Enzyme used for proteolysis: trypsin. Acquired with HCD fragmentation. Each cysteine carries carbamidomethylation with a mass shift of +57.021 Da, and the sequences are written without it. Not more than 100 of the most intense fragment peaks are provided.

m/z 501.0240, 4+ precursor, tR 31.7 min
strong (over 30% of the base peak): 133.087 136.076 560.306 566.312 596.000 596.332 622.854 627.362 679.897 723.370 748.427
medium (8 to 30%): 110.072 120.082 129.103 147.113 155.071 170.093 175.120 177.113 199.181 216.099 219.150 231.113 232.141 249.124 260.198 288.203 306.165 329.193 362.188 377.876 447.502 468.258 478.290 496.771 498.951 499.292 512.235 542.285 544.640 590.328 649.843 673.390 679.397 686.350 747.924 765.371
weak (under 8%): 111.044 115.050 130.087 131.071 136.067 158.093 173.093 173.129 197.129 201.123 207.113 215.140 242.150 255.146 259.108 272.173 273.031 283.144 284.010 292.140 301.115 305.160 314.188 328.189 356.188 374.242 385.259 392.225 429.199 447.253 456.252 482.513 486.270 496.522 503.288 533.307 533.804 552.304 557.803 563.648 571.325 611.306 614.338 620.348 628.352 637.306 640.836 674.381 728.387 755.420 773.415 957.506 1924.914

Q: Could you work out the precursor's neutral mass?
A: 2000.067 Da. Working: subtract the proton mass 1.00728 from the m/z, then multiply by 4.

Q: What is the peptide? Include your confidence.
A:
  GGTPGHHLLPLRSSSSLER (almost certain)

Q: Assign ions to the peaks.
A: immonium H at 110.07, b2 at 115.05, y1-NH3 at 158.09, y1 at 175.12, b3 at 216.10, PGH internal at 292.14, y10 3+ at 377.88, PGHH internal at 429.20, y16 4+ at 447.25, y16 4+ isotope at 447.50, y4-H2O at 486.27, precursor-H2O 4+ at 496.52, precursor-NH3 4+ at 496.77, y13 3+ at 498.95, PGHHL internal at 542.29, y14 3+ at 544.64, y10-NH3 2+ at 557.80, y15 3+ at 563.65, y10 2+ at 566.31, y16 3+ at 596.00, y16 3+ isotope at 596.33, y11-NH3 2+ at 614.34, y11 2+ at 622.85, y12 2+ at 679.40, y12 2+ isotope at 679.90, y13 2+ at 747.92, y13 2+ isotope at 748.43, y7 at 765.37